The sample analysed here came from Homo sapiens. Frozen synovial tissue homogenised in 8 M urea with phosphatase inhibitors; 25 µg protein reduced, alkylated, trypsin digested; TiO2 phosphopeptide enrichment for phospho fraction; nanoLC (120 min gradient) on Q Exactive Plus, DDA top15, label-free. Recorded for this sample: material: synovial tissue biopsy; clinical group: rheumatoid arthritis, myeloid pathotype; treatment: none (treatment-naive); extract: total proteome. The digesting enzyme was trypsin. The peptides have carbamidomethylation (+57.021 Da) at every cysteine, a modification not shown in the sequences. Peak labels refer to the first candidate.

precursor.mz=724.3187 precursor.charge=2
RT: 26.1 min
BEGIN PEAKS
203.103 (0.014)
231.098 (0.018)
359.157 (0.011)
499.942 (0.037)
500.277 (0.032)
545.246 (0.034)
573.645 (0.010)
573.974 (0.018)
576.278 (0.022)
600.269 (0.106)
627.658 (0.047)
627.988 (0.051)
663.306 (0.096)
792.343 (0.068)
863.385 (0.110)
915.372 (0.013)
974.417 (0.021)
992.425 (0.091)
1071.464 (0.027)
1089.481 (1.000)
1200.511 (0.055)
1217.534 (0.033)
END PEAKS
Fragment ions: 576.28 -> y(5) | 663.31 -> y(6) +S | 792.34 -> y(7) +E | 863.39 -> y(8) +A | 992.43 -> y(9) +E | 1089.48 -> y(10) +P | 545.25 -> y(10)^2 | 1217.53 -> y(11) +Q | 231.10 -> b(2) +TE | 359.16 -> b(3) +Q | 974.42 -> y(9)-H2O | 1071.46 -> y(10)-H2O | 1200.51 -> y(11)-NH3 | 600.27 -> y(11)-H2O^2 | 203.10 -> a(2)
First choice: TEQPEAESSQADR
Match confidence: very strong
Next best: none found
Modified residues: none
Elemental formula: C56H90N18O27
Calculated mass: 1446.6223 Da
Share of listed intensity explained: 89%
Neutral mass: 1446.623 Da
Cleavage: one end was not made by the enzyme
Residues whose order the peaks leave open: T1-E2, S9-R13